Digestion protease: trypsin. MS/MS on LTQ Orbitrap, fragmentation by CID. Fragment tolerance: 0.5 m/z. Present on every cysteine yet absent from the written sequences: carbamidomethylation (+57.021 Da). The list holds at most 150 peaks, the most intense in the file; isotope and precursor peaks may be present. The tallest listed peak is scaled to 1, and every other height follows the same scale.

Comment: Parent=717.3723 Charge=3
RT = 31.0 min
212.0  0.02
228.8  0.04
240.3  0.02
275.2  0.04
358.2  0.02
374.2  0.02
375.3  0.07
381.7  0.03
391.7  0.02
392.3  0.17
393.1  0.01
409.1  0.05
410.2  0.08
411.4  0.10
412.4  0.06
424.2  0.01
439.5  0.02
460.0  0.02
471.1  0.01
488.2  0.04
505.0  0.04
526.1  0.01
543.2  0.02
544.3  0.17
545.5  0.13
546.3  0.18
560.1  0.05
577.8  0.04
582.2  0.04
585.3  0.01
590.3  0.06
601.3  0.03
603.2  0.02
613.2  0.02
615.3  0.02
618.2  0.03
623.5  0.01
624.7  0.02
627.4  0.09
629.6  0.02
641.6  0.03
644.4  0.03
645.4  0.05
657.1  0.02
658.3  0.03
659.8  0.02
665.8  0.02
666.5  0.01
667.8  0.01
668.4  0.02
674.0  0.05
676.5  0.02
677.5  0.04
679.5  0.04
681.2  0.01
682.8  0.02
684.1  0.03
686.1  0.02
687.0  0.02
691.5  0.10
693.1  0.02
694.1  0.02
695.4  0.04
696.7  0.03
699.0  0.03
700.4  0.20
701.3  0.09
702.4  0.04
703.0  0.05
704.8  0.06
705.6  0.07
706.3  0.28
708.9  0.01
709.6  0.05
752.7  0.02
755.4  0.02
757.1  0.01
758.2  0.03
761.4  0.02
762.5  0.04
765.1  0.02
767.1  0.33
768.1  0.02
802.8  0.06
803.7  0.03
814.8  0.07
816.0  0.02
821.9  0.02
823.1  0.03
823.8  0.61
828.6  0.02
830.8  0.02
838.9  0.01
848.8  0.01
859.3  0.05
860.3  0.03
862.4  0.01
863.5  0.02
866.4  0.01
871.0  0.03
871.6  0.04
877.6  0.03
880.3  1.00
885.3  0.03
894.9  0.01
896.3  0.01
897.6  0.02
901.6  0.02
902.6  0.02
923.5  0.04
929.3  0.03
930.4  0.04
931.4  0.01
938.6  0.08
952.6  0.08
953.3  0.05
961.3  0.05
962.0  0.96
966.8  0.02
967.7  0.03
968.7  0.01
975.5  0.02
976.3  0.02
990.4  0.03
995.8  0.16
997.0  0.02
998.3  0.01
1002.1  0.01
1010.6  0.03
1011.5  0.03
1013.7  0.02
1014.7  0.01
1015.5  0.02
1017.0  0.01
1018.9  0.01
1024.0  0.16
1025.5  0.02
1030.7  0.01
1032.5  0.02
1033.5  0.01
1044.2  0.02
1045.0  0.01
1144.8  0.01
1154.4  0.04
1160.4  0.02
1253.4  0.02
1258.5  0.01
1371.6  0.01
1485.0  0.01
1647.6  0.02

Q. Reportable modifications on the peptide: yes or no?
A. Modifications to report: none.

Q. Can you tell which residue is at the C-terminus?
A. Lysine (K).

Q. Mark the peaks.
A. 275.2 [y2] | 392.3 [b3] | 393.1 [b3 13C] | 411.4 [y11^3] | 488.2 [b4-NH3] | 590.3 [y5] | 601.3 [b5-NH3] | 618.2 [b5] | 700.4 [y13-H2O^2] | 709.6 [y13^2] | 762.5 [y7] | 767.1 [y14^2] | 823.8 [y15^2] | 877.6 [y8] | 880.3 [y16^2] | 938.6 [b17^2] | 962.0 [y17^2] | 990.4 [y9]

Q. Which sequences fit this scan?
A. NNYLIDEGIKIDGDSLDKK
Estimated probability: 99%